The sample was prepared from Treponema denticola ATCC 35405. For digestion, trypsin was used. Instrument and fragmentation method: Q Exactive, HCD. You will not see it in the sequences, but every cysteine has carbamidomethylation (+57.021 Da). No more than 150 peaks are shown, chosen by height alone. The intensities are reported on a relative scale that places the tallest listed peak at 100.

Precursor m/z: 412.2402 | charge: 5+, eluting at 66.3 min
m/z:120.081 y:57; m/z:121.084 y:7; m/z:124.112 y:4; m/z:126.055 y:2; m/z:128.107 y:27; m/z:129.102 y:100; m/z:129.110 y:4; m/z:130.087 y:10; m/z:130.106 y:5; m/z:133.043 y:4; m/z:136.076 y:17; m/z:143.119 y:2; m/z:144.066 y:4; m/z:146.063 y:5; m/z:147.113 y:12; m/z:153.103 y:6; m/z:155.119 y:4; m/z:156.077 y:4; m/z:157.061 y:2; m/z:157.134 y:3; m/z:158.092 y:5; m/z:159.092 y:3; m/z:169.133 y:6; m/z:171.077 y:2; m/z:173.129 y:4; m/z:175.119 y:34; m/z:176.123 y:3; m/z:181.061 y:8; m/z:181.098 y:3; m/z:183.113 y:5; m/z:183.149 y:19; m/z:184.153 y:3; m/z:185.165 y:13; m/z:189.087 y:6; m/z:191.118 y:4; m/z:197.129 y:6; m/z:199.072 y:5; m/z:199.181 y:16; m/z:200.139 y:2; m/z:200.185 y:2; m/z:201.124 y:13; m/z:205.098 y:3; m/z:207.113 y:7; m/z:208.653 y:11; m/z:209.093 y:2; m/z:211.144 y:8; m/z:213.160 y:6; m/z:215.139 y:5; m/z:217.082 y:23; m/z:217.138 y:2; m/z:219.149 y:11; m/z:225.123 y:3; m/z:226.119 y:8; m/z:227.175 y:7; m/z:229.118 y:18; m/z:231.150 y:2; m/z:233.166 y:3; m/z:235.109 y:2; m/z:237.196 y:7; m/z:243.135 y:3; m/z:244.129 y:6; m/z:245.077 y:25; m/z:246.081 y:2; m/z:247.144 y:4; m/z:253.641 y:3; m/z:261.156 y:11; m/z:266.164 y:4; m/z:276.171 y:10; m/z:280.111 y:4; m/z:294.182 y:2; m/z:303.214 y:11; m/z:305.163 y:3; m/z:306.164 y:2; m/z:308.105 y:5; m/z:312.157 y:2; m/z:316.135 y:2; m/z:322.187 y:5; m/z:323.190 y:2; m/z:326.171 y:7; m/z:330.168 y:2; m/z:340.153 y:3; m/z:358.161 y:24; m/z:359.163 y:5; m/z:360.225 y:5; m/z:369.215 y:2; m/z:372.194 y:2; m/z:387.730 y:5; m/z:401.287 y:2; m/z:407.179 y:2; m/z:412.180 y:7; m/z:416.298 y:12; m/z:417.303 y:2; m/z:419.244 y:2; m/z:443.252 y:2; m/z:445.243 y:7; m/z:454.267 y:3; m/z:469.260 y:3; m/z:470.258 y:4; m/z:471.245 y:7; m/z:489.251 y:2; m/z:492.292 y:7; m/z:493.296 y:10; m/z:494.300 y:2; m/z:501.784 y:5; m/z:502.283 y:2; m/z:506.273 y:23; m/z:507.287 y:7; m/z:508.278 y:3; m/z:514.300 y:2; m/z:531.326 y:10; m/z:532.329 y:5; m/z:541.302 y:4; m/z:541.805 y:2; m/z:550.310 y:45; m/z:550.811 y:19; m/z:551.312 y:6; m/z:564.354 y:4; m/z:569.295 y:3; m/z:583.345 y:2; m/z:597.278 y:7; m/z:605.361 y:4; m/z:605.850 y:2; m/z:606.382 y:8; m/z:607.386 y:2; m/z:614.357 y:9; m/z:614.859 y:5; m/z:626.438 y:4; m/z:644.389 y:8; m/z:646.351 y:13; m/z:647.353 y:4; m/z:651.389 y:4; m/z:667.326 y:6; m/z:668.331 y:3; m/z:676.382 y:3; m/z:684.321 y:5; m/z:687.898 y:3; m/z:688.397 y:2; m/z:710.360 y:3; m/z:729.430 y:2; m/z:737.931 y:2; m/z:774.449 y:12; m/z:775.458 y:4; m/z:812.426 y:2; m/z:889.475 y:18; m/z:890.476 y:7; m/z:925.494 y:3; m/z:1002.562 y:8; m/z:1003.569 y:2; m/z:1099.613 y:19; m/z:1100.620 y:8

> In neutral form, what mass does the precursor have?
Using (m/z − 1.00728) × 5, the mass is 2056.165 Da.

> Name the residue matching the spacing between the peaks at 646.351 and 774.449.
Taking the difference yields 128.098, in agreement with lysine (K), residue mass 128.095.

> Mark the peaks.
175.12 is y1 +R, 303.21 is y2 +K, 416.30 is y3 +I, 208.65 is y3++, 531.33 is y4 +D, 266.16 is y4++, 646.35 is y5 +D, 774.45 is y6 +K, 387.73 is y6++, 889.48 is y7 +D, 445.24 is y7++, 1002.56 is y8 +L, 501.78 is y8++, 1099.61 is y9 +P, 550.31 is y9++, 614.36 is y10++ +K, 687.90 is y11++ +F, 229.12 is b2 +ID, 358.16 is b3 +E, 471.25 is b4 +L, 158.09 is y1-NH3, 200.14 is y3-NH3++, 514.30 is y4-NH3, 541.30 is y9-H2O++, 605.85 is y10-NH3++, 340.15 is b3-H2O, 201.12 is a2, 330.17 is a3, 443.25 is a4, 326.17 is internal PLD, 454.27 is internal KPLD, 569.30 is internal PLDKD, 684.32 is internal PLDKDD, 120.08 is imm(F), 121.08 is imm(F) isotope, 176.12 is y1 isotope, 359.16 is b3 isotope, 417.30 is y3 isotope, 502.28 is y8++ isotope, 532.33 is y4 isotope, 541.81 is y9-H2O++ isotope, 550.81 is y9++ isotope, 551.31 is y9++ 2nd isotope, 614.86 is y10++ isotope, 647.35 is y5 isotope, 688.40 is y11++ isotope, 775.46 is y6 isotope, 890.48 is y7 isotope, 1003.57 is y8 isotope, 1100.62 is y9 isotope

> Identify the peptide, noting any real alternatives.
IDELLVFKPLDKDDIKR
Posterior probability: 99%

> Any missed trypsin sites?
n = 2; after K12 and K16.